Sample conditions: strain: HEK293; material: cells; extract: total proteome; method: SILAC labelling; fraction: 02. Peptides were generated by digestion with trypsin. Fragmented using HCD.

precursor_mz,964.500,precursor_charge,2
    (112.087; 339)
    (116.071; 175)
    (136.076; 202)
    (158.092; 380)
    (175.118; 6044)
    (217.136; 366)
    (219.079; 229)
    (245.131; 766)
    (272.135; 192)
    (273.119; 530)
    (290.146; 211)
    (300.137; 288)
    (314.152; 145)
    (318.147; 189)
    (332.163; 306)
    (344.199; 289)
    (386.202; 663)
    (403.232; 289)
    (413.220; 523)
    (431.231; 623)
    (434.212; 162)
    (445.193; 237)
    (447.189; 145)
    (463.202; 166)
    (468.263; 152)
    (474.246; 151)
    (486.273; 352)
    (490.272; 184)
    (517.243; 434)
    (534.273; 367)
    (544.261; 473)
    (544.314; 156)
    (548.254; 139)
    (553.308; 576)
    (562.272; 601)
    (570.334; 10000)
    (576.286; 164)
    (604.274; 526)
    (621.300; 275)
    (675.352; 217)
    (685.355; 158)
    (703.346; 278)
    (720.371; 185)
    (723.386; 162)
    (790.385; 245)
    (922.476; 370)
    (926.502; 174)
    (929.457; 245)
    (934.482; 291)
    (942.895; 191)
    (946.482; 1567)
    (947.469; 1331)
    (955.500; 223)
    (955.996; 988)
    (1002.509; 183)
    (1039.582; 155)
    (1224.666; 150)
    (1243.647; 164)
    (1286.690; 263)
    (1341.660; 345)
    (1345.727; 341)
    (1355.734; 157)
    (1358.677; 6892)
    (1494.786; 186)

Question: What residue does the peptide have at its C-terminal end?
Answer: Arginine (R).

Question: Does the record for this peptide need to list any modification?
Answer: None to report.

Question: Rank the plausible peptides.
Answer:
#1 YNRNGVNALQLDPALNR	90%

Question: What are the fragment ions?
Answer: {"imm. R-NH3": 112.087, "imm. Y": 136.076, "y_1-NH3": 158.092, "y_1": 175.118, "y_2-NH3": 272.135, "b_3": 434.212, "b_4": 548.254, "y_5-NH3": 553.308, "y_5": 570.334, "y_6": 685.355, "y_8": 926.502, "parent-H2O^2+": 955.500, "parent-NH3^2+": 955.996, "b_9": 1002.509, "y_9": 1039.582, "y_11": 1224.666, "b_11": 1243.647, "b_12-NH3": 1341.660, "b_12": 1358.677, "y_14": 1494.786}

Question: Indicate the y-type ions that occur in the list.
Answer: y1, y5, y6, y8, y9, y11 and y14.

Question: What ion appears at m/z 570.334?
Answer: m/z 570.334 is assigned as y_5, that is, the last 5 residues (PALNR), charge 1+.

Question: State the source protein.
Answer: WD repeat-containing protein 48 (WDR48, Q8TAF3), residues 28 to 44.

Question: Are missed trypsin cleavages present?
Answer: 1: after R3.